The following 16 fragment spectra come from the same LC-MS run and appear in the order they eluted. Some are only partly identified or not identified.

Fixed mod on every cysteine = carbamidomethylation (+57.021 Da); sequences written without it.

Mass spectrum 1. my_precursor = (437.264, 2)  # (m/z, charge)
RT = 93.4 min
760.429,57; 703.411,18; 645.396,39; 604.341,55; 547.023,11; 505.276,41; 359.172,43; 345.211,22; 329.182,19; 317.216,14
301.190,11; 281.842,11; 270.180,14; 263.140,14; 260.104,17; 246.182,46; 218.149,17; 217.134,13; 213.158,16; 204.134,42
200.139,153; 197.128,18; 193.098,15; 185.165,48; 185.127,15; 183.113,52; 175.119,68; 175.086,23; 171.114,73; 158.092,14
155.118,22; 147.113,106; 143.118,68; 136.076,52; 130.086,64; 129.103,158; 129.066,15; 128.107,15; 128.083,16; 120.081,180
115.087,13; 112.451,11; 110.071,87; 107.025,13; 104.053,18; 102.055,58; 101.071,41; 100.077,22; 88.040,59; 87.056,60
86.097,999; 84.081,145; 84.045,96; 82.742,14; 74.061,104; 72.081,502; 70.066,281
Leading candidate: LGVVGW[Oxidation]VK, probability 75%
Ion assignments: 86.097 (immonium L/I) | 72.081 (immonium V) | 129.103 (y1-H2O+) | 84.081 (immonium K-NH3) | 147.113 (y1+) | 171.114 (b2+) | 143.118 (a2+) | 130.086 (y1-NH3+) | 760.429 (y7+) | 604.341 (y5+) | 246.182 (y2+) | 359.172 (int. VGW[Oxidation]) | 505.276 (y4+) | 703.411 (y6+) | 260.104 (int. GW[Oxidation]) | 270.180 (b3+)

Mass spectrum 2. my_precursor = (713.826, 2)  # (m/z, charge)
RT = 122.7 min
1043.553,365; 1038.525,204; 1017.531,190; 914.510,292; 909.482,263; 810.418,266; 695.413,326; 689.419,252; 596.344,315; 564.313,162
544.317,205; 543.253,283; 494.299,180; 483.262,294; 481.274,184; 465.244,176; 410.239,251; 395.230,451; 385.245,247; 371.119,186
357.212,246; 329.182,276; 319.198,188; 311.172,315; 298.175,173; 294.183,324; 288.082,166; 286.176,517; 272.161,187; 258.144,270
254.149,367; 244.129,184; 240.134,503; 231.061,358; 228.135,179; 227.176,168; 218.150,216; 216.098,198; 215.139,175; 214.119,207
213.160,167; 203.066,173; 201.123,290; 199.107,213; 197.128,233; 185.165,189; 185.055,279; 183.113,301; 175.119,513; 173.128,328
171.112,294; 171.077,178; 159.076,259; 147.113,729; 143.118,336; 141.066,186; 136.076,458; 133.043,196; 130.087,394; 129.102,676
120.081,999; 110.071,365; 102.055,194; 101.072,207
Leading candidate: DDGTEVNW[Oxidation]VTFK, probability 75%
Ion assignments: 120.081 (immonium F) | 147.113 (y1+) | 129.102 (y1-H2O+) | 395.230 (y3+) | 130.087 (y1-NH3+) | 231.061 (b2+) | 294.183 (y2+) | 810.418 (y6+) | 909.482 (y7+) | 1038.525 (y8+) | 102.055 (immonium E) | 371.119 (b4-H2O+) | 494.299 (y4+) | 203.066 (a2+) | 288.082 (b3+)

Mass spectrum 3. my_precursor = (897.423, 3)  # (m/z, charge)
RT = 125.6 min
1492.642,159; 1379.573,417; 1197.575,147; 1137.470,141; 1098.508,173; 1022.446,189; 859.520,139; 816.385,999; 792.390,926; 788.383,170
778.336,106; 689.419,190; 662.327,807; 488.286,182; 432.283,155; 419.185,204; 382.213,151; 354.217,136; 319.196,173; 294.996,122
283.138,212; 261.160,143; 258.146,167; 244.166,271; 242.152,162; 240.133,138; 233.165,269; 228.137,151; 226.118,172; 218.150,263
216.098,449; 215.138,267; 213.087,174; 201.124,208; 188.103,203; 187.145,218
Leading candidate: ARGEDSSLPQGVLGNADDDPYLRED as its M+1 isotope, probability 90%
Ion assignments: 816.385 (b8+) | 792.390 (y6+) | 1379.573 (y12+) | 283.138 (int. PQG) | 419.185 (y3+) | 1022.446 (y8+) | 1098.508 (b11+) | 1492.642 (y13+) | 1197.575 (b12+) | 1137.470 (y9+)

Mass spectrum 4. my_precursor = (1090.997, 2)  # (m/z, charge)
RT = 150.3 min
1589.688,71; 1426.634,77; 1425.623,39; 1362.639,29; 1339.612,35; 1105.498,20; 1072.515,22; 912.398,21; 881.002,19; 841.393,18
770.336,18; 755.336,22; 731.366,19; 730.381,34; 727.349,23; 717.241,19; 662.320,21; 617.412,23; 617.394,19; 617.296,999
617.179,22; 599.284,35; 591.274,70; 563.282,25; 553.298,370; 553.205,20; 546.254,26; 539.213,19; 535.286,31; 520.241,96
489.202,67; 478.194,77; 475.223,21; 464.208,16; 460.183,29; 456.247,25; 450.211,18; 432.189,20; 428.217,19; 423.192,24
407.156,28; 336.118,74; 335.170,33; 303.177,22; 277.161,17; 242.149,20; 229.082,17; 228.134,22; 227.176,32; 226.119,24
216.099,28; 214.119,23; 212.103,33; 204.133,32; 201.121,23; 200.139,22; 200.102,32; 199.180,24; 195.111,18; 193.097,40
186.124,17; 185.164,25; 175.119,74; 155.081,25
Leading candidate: AAGYDLYSAYDCVIPPM[Oxidation]EK as its M+2 isotope, probability 98%
Ion assignments: 617.296 (y5+) | 553.298 (y5-CH4SO+) | 520.241 (y4+) | 1426.634 (y12+ M+1) | 478.194 (b5+) | 336.118 (int. GYD) | 591.274 (b6+) | 1425.623 (y12+) | 599.284 (y5-H2O+) | 730.381 (y6+) | 200.102 (b3+) | 460.183 (b5-H2O+) | 407.156 (int. AGYD) | 563.282 (a6+) | 456.247 (y4-CH4SO+) | 423.192 (y3+) | 912.398 (b9+) | 195.111 (int. PP)

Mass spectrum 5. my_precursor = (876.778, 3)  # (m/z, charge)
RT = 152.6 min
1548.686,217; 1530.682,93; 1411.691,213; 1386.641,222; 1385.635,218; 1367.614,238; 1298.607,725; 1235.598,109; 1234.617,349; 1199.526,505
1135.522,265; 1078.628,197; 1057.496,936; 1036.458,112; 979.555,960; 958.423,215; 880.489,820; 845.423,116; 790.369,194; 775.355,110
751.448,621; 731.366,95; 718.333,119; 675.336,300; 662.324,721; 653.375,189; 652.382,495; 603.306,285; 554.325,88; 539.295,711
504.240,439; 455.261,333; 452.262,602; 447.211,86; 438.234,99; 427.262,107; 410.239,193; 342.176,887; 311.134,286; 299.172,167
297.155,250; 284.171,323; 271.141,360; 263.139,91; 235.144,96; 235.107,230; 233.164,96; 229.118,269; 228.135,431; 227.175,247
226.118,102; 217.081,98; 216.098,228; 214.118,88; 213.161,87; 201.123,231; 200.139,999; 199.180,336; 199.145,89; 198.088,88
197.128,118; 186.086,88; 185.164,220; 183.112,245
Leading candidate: TDGSFVVHDVPSGSYVVEVISPAHK as its M+2 isotope, probability 99%
Ion assignments: 979.555 (y9+) | 1057.496 (b10+) | 880.489 (y8+) | 1298.607 (b13+) | 539.295 (y5+) | 751.448 (y7+) | 452.262 (y4+) | 652.382 (y6+) | 284.171 (y2+) | 1367.614 (b14-H2O+) | 1386.641 (b14+ M+1) | 1385.635 (b14+) | 1548.686 (b15+) | 958.423 (b9+) | 1078.628 (y10+) | 217.081 (b2+) | 1530.682 (b15-H2O+)

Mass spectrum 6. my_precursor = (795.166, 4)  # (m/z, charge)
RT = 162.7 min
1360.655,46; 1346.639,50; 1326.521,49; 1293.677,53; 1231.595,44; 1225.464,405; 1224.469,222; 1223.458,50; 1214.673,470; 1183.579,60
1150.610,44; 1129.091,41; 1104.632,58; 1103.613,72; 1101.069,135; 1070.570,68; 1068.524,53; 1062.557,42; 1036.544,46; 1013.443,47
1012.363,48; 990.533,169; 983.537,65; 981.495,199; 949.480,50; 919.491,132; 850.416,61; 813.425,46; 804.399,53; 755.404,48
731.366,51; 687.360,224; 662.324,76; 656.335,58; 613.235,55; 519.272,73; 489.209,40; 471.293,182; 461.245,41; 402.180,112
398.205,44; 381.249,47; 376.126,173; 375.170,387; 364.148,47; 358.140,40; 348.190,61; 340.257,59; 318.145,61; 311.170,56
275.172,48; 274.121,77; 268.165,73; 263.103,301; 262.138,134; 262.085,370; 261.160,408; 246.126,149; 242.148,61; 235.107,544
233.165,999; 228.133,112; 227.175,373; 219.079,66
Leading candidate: FLSQCLQVTLATRLGKEYSPEVHSAVDK as its M+1 isotope, probability 85%
Ion assignments: 233.165 (a2+) | 261.160 (b2+) | 981.495 (y9+) | 376.126 (int. SQC) | 1101.069 (y20++) | 262.138 (y2+) | 402.180 (int. QCL) | 519.272 (y5+) | 348.190 (b3+) | 656.335 (y6+) | 1068.524 (y10+) | 949.480 (y17-H2O++) | 755.404 (y7+) | 1360.655 (y12+) | 1150.610 (y21++) | 1231.595 (y11+) | 489.209 (int. LSQC)

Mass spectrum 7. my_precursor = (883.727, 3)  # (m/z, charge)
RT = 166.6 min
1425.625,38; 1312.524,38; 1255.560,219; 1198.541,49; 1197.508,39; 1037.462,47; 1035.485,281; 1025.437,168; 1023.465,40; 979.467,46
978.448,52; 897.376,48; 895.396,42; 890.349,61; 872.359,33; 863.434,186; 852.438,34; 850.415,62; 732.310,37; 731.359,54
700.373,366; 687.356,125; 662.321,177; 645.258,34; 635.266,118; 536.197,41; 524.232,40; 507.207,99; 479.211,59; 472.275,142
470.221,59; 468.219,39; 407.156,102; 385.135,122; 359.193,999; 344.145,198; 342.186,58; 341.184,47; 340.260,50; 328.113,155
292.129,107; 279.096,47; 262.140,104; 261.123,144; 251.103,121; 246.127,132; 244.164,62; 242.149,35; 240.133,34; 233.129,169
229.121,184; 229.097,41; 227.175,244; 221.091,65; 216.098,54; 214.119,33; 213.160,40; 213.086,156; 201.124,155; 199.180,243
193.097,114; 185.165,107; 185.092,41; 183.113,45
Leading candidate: VEDYQPYPDDGLGYGDYPMLPDK as its M+2 isotope, probability 99%
Ion assignments: 359.193 (y3+) | 700.373 (y6+) | 1035.485 (y9+) | 1255.560 (y11+) | 344.145 (b3+) | 863.434 (y7+) | 229.121 (b2+) | 233.129 (int. PY-CO) | 213.086 (int. PD) | 328.113 (int. PDD) | 201.124 (a2+) | 261.123 (int. PY) | 472.275 (y4+) | 385.135 (int. PDDG) | 251.103 (int. DY-CO) | 635.266 (b5+) | 193.097 (int. GY-CO) | 292.129 (int. YQ) | 262.140 (y2+) | 407.156 (int. DYQ) | 507.207 (b4+) | 221.091 (int. GY) | 479.211 (a4+) | 342.186 (int. PML) | 978.448 (y8+) | 1198.541 (y10+) | 341.184 (y3-H2O+) | 279.096 (int. DY) | 895.396 (b7+) | 536.197 (int. EDYQ) | 185.092 (int. PD-CO) | 732.310 (b6+)

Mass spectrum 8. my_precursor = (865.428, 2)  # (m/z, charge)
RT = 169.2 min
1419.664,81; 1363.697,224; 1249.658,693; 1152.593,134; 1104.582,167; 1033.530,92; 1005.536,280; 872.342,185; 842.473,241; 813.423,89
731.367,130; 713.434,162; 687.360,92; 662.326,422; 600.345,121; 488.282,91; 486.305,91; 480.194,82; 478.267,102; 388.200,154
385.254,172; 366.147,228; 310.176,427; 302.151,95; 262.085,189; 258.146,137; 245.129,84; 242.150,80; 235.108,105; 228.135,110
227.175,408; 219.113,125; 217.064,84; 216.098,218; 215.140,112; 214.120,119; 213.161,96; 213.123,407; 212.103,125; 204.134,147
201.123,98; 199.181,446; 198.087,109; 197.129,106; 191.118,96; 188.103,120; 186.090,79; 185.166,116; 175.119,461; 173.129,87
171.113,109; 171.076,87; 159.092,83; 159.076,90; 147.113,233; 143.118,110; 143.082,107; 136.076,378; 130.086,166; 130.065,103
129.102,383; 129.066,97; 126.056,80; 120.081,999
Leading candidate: FAM[Oxidation]NPFYELNTPIR as its M+1 isotope, probability 99%
Ion assignments: 120.081 (immonium F) | 1249.658 (y10+) | 175.119 (y1+) | 136.076 (immonium Y) | 1005.536 (y8+) | 842.473 (y7+) | 366.147 (b3+) | 1363.697 (y11+) | 385.254 (y3+) | 713.434 (y6+) | 1152.593 (y9+) | 219.113 (b2+) | 600.345 (y5+) | 191.118 (a2+) | 302.151 (b3-CH4SO+) | 486.305 (y4+) | 480.194 (b4+)

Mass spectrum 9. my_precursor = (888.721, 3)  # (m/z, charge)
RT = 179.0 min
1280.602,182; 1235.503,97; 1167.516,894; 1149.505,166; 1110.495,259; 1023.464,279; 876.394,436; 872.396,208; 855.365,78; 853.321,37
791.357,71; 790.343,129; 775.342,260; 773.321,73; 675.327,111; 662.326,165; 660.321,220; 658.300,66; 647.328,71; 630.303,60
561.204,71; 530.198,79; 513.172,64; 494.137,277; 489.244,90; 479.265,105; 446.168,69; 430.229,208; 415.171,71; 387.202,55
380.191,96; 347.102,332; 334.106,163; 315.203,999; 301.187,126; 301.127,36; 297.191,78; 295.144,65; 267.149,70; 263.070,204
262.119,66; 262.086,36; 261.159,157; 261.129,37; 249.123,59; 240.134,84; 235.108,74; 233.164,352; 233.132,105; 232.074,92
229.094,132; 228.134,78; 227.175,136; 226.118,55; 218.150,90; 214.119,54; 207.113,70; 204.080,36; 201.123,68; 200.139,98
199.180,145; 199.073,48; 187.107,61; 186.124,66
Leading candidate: LFNNWDVCADM[Oxidation]IGSFTDTEDPAK as its M+2 isotope, probability 99%
Ion assignments: 315.203 (y3+) | 1167.516 (y11+) | 876.394 (y8+) | 233.164 (a2+) | 347.102 (int. CAD) | 1023.464 (y9+) | 494.137 (int. CADM[Oxidation]) | 775.342 (y7+) | 1110.495 (y10+) | 660.321 (y6+) | 872.396 (b7-NH3+) | 430.229 (y4+) | 263.070 (int. DM[Oxidation]) | 1280.602 (y12+) | 1149.505 (y11-H2O+) | 334.106 (int. ADM[Oxidation]) | 261.159 (b2+) | 229.094 (int. NN) | 675.327 (b5+) | 233.132 (int. M[Oxidation]I-CO) | 200.139 (y2-H2O+) | 1235.503 (b10+) | 232.074 (int. CA) | 489.244 (b4+) | 218.150 (y2+) | 530.198 (int. NNWD) | 297.191 (y3-H2O+) | 235.108 (int. SF) | 773.321 (b6-NH3+) | 647.328 (a5+) | 415.171 (int. NNW) | 207.113 (int. SF-CO) | 446.168 (int. DVCA) | 201.123 (y2-NH3+) | 262.119 (int. FN) | 658.300 (b5-NH3+) | 249.123 (int. FT) | 261.129 (int. M[Oxidation]I) | 301.127 (int. NW) | 204.080 (int. CA-CO)

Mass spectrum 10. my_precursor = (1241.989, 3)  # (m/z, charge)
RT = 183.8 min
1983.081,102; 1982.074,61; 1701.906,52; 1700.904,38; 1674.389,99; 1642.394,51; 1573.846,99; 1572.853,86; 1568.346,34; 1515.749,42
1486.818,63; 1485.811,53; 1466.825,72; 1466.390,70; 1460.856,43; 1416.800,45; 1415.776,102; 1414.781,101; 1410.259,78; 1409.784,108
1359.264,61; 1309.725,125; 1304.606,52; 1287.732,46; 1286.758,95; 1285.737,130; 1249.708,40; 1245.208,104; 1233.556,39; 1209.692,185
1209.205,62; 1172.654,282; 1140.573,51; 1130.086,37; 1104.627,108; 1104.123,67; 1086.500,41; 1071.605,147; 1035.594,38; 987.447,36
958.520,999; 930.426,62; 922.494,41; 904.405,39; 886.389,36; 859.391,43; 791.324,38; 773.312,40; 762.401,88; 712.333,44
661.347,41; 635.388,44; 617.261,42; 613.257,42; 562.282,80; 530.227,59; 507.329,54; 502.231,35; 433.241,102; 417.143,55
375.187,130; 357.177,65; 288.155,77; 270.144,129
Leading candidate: SSLSPDGM[Oxidation]LTVEAPLPKPAIQ[Deamidated]SAEITIPVTVESQAK as its M+2 isotope, probability 90%
Ion assignments: 958.520 (y9+) | 1172.654 (y11+) | 1209.692 (y23++) | 1071.605 (y10+) | 375.187 (b4+) | 1285.737 (y12+) | 270.144 (b3-H2O+) | 1309.725 (y25++) | 1409.784 (y27++) | 1245.208 (y24++) | 1415.776 (y13+ M+1) | 1983.081 (y19+) | 433.241 (y4+) | 1414.781 (y13+) | 1674.389 (y32++) | 1573.846 (y15+ M+1) | 762.401 (y7+) | 1572.853 (y15+) | 562.282 (y5+) | 288.155 (b3+) | 357.177 (b4-H2O+) | 1486.818 (y14+ M+1) | 1359.264 (y26++) | 530.227 (int. PDGM[Oxidation]L) | 417.143 (int. PDGM[Oxidation]) | 507.329 (int. PKPAI) | 1485.811 (y14+) | 1701.906 (y16+) | 1304.606 (b13+) | 1642.394 (y32-CH4SO++) | 661.347 (y6+) | 773.312 (b8-H2O+) | 1233.556 (b12+) | 904.405 (b9+) | 791.324 (b8+) | 886.389 (b9-H2O+) | 987.447 (b10-H2O+) | 1568.346 (y30++)

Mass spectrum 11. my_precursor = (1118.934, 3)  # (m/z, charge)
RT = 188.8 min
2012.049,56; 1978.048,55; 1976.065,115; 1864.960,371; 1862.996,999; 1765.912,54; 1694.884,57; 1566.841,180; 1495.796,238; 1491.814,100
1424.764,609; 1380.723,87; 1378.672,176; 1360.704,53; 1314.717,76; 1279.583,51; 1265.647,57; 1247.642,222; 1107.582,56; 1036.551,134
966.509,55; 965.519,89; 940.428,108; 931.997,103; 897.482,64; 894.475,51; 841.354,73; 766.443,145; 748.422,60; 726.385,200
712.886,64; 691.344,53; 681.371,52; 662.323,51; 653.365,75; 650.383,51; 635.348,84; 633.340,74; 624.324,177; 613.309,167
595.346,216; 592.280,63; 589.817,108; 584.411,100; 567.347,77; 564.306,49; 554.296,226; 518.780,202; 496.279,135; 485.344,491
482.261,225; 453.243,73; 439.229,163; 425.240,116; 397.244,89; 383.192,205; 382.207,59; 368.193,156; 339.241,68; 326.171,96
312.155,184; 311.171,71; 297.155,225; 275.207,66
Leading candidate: LGAAGSVPLMGLGTWKSPPGKVAAAVTAAIDAGYR as its M+1 isotope, probability 50%
Ion assignments: 554.296 (y11++) | 383.192 (y7++) | 518.780 (y10++) | 439.229 (b6-H2O+) | 766.443 (b9+) | 1036.551 (y10+) | 589.817 (y12++) | 635.348 (b8-H2O+) | 653.365 (b8+) | 897.482 (b10+) | 748.422 (b9-H2O+) | 1107.582 (y11+)

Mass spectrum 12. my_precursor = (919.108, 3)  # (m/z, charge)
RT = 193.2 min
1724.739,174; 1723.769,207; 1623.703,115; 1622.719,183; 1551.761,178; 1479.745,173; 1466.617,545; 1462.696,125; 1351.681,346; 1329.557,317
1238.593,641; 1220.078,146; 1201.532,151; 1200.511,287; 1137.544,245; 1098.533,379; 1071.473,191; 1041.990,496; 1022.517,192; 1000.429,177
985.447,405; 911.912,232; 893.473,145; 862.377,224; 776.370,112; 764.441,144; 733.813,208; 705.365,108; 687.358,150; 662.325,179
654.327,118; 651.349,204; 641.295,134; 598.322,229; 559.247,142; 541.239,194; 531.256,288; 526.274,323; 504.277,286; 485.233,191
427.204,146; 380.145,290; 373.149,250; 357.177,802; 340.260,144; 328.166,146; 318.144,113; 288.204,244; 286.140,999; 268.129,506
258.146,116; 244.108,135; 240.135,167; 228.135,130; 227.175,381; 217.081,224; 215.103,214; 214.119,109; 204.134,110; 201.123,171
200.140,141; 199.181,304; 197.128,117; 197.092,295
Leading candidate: SVEGWILFVTGVHEEATEEDVHDR as its M+1 isotope, probability 99%
Ion assignments: 286.140 (int. VEG) | 1466.617 (y12+) | 268.129 (int. VEG-H2O) | 1041.990 (y18++) | 985.447 (y17++) | 1098.533 (y19++) | 526.274 (y4+) | 1329.557 (y11+) | 531.256 (a5+) | 1200.511 (y10+) | 373.149 (int. EGW) | 911.912 (y16++) | 862.377 (y15++) | 733.813 (y12++) | 1723.769 (y15+) | 541.239 (b5-H2O+) | 1071.473 (y9+) | 1622.719 (y14+) | 1000.429 (y8+) | 240.135 (int. VTG-H2O) | 1220.078 (y21++) | 427.204 (y3+) | 559.247 (b5+) | 641.295 (y5+) | 654.327 (b6-H2O+) | 258.146 (int. VTG)

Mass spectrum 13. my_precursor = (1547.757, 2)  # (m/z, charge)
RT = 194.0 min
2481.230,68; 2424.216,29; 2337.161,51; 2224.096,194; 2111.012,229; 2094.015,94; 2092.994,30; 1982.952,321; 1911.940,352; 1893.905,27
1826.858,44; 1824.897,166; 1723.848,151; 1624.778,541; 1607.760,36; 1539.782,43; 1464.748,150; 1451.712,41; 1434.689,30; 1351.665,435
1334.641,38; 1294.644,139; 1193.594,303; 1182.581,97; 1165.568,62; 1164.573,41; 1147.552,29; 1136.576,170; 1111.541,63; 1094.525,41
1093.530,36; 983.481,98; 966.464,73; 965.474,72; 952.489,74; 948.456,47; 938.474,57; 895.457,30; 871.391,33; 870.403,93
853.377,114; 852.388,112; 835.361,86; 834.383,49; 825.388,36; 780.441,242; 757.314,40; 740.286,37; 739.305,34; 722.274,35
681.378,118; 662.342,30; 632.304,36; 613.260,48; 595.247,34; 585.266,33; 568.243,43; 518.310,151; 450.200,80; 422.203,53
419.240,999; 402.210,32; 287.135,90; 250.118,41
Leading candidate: TANYYGSLLQASTVCLGTGPSGDVYVPFR as its M+1 isotope, probability 99%
Ion assignments: 419.240 (y3+) | 1624.778 (y15+) | 1351.665 (y13+) | 1911.940 (y18+) | 1982.952 (y19+) | 1193.594 (y11+) | 780.441 (y6+) | 2111.012 (y20+) | 2224.096 (y21+) | 1136.576 (y10+) | 1824.897 (y17+) | 518.310 (y4+) | 1723.848 (y16+) | 1464.748 (y14+) | 1294.644 (y12+) | 681.378 (y5+) | 853.377 (b8-NH3+) | 852.388 (b8-H2O+) | 983.481 (b9+) | 1182.581 (b11+) | 2094.015 (y20-NH3+) | 870.403 (b8+) | 287.135 (b3+) | 450.200 (b4+) | 952.489 (y8+) | 966.464 (b9-NH3+) | 965.474 (b9-H2O+) | 2481.230 (y24+) | 1111.541 (b10+) | 1165.568 (b11-H2O+ M+1) | 422.203 (a4+) | 2337.161 (y22+) | 613.260 (b5+) | 1164.573 (b11-H2O+) | 1094.525 (b10-NH3+) | 1451.712 (b14-H2O+) | 757.314 (b7+) | 1334.641 (y13-NH3+) | 740.286 (b7-NH3+) | 1093.530 (b10-H2O+) | 1607.760 (y15-NH3+) | 595.247 (b5-H2O+) | 739.305 (b7-H2O+) | 585.266 (a5+) | 402.210 (y3-NH3+) | 2092.994 (y20-H2O+) | 895.457 (y7+) | 2424.216 (y23+) | 1893.905 (y18-H2O+)

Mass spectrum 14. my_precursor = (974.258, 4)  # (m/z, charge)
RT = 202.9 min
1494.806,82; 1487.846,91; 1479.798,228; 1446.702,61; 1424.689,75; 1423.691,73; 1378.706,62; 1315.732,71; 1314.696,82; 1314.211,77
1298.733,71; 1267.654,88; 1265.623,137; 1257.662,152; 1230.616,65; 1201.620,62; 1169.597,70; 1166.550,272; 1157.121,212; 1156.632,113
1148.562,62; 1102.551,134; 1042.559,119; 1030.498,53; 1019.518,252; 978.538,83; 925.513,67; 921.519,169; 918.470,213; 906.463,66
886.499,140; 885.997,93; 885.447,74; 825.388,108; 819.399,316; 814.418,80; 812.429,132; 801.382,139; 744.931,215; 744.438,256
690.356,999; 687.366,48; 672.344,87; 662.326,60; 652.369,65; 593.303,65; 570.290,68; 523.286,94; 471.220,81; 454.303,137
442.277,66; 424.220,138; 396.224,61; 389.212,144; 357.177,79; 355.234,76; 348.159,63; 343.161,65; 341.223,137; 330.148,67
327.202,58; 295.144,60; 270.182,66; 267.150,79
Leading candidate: VGLAIKPGTTVEHLAPWANQIDMALVM[Oxidation]TVEPGFGGQK as its M+2 isotope, probability 95%
Ion assignments: 690.356 (y7+) | 819.399 (y8+) | 1166.550 (y11+) | 744.438 (b15++) | 1019.518 (y10+) | 918.470 (y9+) | 921.519 (b18++) | 1257.662 (b24++) | 389.212 (y4+) | 886.499 (b17++ M+1) | 801.382 (y8-H2O+) | 454.303 (b5+) | 1265.623 (y12+) | 341.223 (b4+) | 1102.551 (y11-CH4SO+) | 1042.559 (b20++) | 1156.632 (b22++) | 885.997 (b17++) | 1487.846 (b15+) | 978.538 (b19++) | 471.220 (int. NQID) | 357.177 (int. QID) | 1314.211 (b25++) | 355.234 (int. GLAI) | 330.148 (int. VM[Oxidation]T-H2O) | 906.463 (y34++++) | 270.182 (b3+) | 652.369 (b13++) | 593.303 (y6+) | 348.159 (int. VM[Oxidation]T) | 1378.706 (y13+) | 1201.620 (y12-CH4SO+)

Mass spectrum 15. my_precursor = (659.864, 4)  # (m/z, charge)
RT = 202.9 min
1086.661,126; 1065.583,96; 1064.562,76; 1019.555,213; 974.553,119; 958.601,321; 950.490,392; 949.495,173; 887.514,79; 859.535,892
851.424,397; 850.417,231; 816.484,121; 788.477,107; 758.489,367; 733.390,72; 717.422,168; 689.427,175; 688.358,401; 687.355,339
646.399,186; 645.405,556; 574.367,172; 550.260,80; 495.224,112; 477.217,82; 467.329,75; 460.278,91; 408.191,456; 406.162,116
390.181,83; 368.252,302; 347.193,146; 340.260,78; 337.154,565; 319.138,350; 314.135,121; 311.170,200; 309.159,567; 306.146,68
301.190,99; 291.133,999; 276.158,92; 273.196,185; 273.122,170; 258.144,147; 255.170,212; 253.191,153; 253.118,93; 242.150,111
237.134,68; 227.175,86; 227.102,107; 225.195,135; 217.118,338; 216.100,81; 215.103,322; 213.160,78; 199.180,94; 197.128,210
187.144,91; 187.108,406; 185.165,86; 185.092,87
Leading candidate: VDPVN[Deamidated]FKFLSQCLQVTLATRLGK as its M+1 isotope, probability 60%; VDPVNFKFLSQCLQVTLATRLGK as its M+2 isotope, probability 15%; VDPVNFKFLSQ[Deamidated]CLQVTLATRLGK as its M+1 isotope, probability 15%
The 1 Da shift has two readings: isotope or deamidation.
Ion assignments, assuming the first: 859.535 (y8+) | 645.405 (y6+) | 187.108 (a2+) | 758.489 (y7+) | 215.103 (b2+) | 958.601 (y9+) | 574.367 (y5+) | 1086.661 (y10+)

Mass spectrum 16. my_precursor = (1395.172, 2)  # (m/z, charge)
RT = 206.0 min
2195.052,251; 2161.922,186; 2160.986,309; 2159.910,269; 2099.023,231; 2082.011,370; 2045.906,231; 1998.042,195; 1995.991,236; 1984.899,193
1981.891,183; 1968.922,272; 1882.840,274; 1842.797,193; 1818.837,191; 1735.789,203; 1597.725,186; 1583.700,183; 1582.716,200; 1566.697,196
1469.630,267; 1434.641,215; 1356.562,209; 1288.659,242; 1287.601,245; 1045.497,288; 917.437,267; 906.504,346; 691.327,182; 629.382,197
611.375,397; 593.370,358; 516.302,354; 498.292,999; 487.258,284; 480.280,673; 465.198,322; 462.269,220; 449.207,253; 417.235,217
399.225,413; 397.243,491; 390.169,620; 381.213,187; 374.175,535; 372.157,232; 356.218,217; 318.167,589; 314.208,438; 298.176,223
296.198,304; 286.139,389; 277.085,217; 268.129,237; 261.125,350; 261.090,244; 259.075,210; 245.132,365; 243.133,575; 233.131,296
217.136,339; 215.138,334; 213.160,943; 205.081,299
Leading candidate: VITTTLNYM[Oxidation]NQQFHNYILEMLGE as its M+1 isotope, probability 55%; VITTTLNYMNQQFHNYILEM[Oxidation]LGE as its M+1 isotope, probability 45%
Same sequence; the site is what is uncertain.
Ion assignments, assuming the first: 498.292 (b5-H2O+) | 213.160 (b2+) | 318.167 (y3+) | 374.175 (int. LEM) | 397.243 (b4-H2O+) | 314.208 (b3+) | 611.375 (b6-H2O+) | 516.302 (b5+) | 906.504 (b8+) | 296.198 (b3-H2O+) | 205.081 (y2+) | 487.258 (int. ILEM) | 1882.840 (y15+) | 2159.910 (y17+) | 449.207 (y4+) | 2045.906 (y16+) | 356.218 (int. ILE) | 417.235 (int. ITTT) | 1735.789 (y14+) | 629.382 (b6+) | 1984.899 (b16+) | 1818.837 (y15-CH4SO+) | 691.327 (y6+)

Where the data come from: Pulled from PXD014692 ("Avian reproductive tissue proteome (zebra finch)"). Sample from Taeniopygia guttata. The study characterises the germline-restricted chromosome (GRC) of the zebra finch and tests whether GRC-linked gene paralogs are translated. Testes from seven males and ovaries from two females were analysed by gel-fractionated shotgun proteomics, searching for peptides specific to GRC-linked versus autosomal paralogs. Proteins were digested with trypsin. MS/MS on Q Exactive, fragmentation by HCD.